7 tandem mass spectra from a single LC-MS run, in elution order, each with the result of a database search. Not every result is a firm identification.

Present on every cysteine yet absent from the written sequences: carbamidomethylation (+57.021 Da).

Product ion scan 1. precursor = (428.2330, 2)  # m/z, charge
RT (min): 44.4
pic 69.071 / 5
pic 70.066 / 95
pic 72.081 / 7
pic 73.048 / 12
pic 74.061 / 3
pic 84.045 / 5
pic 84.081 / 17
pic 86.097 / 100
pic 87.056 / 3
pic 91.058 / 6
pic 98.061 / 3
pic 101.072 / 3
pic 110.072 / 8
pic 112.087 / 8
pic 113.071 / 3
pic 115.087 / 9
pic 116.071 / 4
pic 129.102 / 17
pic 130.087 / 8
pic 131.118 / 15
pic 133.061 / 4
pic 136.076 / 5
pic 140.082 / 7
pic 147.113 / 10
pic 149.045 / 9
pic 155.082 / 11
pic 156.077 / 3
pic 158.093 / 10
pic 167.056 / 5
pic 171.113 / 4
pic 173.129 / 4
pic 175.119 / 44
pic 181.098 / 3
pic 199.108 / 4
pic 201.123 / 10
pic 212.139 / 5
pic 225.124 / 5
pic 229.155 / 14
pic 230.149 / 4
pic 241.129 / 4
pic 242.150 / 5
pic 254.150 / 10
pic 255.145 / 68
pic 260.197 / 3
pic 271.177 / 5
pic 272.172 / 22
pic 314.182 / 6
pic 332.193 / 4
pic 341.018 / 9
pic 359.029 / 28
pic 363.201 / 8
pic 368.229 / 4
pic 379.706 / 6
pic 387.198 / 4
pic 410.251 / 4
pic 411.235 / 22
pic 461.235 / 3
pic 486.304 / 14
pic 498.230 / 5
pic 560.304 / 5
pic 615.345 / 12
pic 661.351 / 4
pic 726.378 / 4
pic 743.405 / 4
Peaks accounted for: 70.07 (Imm-P), 72.08 (Imm-V), 74.06 (Imm-T), 84.05 (Imm-E-H2O), 84.08 (Imm-K-NH3), 87.06 (Imm-N), 129.10 (y1-H2O+), 130.09 (y1-NH3+), 147.11 (y1+), 201.12 (y2-NH3+), 314.18 (y3-H2O+), 332.19 (y3+), 379.71 (y7++), 461.24 (y4+), 560.30 (y5+), 661.35 (y6+)
Candidate: PPTVENAK (prob. 0.95)
Formula: C37H62N10O13 | Precursor mass error: +1.9 ppm

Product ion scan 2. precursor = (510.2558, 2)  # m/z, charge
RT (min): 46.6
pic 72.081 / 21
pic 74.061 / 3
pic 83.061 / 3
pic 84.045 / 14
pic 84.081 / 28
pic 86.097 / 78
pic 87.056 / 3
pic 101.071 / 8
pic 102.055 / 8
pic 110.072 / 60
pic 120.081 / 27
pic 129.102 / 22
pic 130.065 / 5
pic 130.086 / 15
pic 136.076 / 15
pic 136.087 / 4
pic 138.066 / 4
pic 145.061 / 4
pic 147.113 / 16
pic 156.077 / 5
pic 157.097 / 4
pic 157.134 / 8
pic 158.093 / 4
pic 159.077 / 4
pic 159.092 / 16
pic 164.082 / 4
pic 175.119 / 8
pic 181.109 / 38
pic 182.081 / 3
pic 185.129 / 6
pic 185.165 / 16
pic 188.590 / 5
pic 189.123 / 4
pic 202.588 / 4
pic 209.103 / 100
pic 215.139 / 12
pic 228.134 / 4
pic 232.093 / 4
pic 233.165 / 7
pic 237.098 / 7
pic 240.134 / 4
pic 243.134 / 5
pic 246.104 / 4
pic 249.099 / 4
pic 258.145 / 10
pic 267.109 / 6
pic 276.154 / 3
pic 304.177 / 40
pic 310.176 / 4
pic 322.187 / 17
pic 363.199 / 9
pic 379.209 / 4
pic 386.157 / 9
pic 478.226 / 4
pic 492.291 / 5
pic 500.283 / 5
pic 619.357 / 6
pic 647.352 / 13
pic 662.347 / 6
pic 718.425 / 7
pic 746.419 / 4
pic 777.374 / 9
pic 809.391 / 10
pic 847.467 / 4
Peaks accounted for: 74.06 (Imm-T), 84.05 (Imm-E-H2O), 86.10 (Imm-L/I), 102.06 (Imm-E), 158.09 (y1-NH3+), 175.12 (y1+), 215.14 (a2+), 243.13 (b2+), 363.20 (y3+), 478.23 (y4+), 662.35 (y6+), 777.37 (y7+)
Candidate: IEDALN(deam)STR (prob. 0.55) or something else (prob. 0.45)

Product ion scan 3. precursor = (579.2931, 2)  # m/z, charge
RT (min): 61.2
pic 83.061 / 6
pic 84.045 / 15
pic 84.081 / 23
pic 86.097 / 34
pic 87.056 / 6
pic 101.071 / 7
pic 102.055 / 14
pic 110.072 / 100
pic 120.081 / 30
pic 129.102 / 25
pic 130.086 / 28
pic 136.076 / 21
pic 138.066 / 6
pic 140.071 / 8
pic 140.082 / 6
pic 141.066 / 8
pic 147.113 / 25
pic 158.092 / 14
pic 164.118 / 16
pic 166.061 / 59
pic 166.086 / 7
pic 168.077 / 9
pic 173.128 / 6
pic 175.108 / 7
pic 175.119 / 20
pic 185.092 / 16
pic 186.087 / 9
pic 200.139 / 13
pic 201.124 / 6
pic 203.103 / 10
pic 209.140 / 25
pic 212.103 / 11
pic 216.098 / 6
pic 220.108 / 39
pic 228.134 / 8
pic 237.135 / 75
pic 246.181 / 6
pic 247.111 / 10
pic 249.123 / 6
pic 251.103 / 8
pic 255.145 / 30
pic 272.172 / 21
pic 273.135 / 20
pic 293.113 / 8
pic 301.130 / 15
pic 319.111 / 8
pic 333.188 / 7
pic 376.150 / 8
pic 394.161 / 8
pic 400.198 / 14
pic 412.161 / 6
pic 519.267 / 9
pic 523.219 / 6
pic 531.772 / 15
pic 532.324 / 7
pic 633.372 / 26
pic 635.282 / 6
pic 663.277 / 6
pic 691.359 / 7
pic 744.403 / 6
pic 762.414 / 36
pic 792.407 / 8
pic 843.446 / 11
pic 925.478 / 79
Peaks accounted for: 84.05 (Imm-E-H2O), 86.10 (Imm-L/I), 87.06 (Imm-N), 101.07 (a1+), 102.06 (Imm-E), 158.09 (a2+), 168.08 (b2-H2O+), 175.12 (y1+), 186.09 (b2+), 333.19 (y3+), 519.27 (y4+), 843.45 (y7+)
Candidate: QGEPNLWTGR (prob. 0.55) or something else (prob. 0.45)

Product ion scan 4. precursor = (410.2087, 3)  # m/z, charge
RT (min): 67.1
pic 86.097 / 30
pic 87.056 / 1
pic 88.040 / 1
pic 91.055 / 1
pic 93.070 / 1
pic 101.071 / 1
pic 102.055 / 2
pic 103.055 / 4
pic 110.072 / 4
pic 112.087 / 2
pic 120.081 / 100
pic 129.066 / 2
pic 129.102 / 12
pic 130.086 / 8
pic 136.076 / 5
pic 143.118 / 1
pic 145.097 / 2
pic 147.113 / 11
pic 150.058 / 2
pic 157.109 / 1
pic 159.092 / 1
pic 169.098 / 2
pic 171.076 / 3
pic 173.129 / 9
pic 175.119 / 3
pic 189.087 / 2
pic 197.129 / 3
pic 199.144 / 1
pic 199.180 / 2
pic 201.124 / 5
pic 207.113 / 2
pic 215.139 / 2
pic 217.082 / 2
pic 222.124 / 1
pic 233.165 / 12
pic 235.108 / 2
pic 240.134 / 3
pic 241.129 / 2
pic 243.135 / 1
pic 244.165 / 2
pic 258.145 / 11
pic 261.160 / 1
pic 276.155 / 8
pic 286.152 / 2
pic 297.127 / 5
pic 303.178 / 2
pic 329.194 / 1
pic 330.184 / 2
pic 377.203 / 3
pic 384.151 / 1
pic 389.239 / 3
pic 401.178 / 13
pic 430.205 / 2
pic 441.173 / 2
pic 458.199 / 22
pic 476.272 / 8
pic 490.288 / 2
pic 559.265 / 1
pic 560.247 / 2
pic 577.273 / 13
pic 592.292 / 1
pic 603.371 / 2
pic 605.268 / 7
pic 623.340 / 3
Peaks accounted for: 86.10 (Imm-L/I), 88.04 (Imm-D), 102.06 (Imm-E), 112.09 (Imm-R-NH3), 120.08 (Imm-F), 129.10 (y1-H2O+), 130.09 (y1-NH3+), 147.11 (y1+), 173.13 (internal SL-CO), 201.12 (internal SL), 207.11 (internal FS-CO), 215.14 (internal LE-CO), 235.11 (internal FS), 243.14 (internal LE), 258.15 (y2-H2O+), 276.16 (y2+), 286.15 (b2+), 384.15 (b3-NH3+), 389.24 (y3+), 401.18 (b3+), 430.21 (a4+), 441.17 (b4-NH3+), 458.20 (b4+), 476.27 (y4+), 577.27 (a5+), 605.27 (b5+), 623.34 (y5+)
Candidate: REDGFFSLEK with an M+1 precursor (prob. 0.90)
Formula: C55H82N14O18

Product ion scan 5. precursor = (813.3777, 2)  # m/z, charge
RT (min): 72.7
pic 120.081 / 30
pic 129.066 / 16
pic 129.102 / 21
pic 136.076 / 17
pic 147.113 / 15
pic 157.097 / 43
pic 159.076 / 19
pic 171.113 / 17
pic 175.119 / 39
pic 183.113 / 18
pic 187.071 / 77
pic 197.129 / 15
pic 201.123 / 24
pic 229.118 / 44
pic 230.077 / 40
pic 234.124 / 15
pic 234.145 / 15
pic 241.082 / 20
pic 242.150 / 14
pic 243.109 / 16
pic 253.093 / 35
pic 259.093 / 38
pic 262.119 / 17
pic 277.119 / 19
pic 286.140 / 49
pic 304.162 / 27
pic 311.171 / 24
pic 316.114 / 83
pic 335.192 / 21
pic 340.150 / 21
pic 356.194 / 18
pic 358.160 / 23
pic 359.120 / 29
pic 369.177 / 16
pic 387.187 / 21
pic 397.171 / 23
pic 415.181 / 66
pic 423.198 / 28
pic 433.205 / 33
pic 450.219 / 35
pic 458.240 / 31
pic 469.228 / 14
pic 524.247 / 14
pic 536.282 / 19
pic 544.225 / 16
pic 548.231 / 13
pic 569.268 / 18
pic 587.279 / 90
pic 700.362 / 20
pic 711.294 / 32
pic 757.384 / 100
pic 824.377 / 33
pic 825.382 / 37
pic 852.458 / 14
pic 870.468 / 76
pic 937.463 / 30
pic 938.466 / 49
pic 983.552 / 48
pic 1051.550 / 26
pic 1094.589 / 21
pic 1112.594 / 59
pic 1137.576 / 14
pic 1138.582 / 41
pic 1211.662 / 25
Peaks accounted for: 136.08 (Imm-Y), 175.12 (y1+), 230.08 (b2+), 304.16 (y2+), 359.12 (b3+), 433.21 (y3+), 548.23 (y4+), 711.29 (y5+), 824.38 (y6+), 825.38 (y6+ M+1), 937.46 (y7+), 938.47 (y7+ M+1), 1137.58 (y9+), 1138.58 (y9+ M+1)
Candidate: NDEQSLLLYDEER with an M+2 precursor (prob. 0.95)
Formula: C68H106N18O28

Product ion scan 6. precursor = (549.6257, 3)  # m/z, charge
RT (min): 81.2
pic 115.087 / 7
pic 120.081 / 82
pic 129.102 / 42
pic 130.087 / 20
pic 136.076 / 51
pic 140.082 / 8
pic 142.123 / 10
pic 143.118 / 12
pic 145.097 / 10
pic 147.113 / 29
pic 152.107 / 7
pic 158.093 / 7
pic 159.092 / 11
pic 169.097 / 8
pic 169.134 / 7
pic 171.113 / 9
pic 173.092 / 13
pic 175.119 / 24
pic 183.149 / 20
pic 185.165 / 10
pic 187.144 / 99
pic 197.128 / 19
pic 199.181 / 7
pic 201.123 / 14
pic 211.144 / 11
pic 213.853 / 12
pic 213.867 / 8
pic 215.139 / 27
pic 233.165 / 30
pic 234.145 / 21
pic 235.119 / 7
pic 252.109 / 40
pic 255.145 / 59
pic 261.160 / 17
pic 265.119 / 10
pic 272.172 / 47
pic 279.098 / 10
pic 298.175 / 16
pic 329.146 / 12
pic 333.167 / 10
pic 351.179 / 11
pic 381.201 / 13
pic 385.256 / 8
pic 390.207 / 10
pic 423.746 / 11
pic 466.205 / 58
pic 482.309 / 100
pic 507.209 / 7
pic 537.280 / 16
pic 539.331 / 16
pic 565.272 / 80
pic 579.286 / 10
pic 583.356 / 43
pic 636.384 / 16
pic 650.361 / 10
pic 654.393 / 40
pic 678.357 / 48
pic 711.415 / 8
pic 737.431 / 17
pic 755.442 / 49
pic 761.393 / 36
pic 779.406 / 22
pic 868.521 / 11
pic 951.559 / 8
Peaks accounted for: 120.08 (Imm-F), 129.10 (y1-H2O+), 130.09 (y1-NH3+), 147.11 (y1+), 187.14 (a2+), 197.13 (b2-H2O+), 215.14 (b2+), 351.18 (y6-H2O++)
Candidate: TIIFVTHDIQEAMK with an M+1 precursor (prob. 0.35) or something else (prob. 0.65)

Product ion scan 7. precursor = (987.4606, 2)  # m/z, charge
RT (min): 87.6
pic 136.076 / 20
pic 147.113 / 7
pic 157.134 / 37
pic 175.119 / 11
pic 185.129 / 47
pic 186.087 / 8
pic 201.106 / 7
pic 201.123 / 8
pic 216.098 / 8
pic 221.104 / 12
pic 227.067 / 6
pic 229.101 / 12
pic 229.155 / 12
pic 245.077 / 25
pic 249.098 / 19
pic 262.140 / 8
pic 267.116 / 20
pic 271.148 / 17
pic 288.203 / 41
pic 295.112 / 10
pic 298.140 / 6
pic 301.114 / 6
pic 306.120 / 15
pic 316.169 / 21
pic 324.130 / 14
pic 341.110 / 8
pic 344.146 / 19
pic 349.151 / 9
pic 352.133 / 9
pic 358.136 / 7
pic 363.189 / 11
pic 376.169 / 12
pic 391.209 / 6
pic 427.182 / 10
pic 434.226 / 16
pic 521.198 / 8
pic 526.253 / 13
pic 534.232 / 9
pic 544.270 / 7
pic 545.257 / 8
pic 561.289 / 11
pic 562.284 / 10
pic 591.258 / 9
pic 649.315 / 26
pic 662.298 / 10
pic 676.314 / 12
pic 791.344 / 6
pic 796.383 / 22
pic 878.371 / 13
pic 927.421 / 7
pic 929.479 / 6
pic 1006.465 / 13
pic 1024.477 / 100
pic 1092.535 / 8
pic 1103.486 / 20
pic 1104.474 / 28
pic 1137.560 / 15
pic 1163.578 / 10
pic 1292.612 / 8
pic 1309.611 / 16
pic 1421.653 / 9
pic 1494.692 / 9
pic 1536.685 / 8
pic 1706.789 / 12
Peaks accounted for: 136.08 (Imm-Y), 175.12 (y1+), 249.10 (b2-H2O+), 288.20 (y2+), 306.12 (b3-H2O+), 324.13 (b3+), 534.23 (b5-H2O+), 929.48 (y7+), 1092.54 (y8+), 1163.58 (y9+), 1292.61 (y10+), 1421.65 (y11+), 1536.69 (y12+), 1706.79 (y14+)
Candidate: EHGLDEEAYSYYLDLR with an M+1 precursor (prob. 0.90)
Formula: C88H125N21O31

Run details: The material is from Staphylococcus aureus. The protein sample was treated with trypsin for digestion. The mass spectrometer used for acquisition was Q Exactive HF.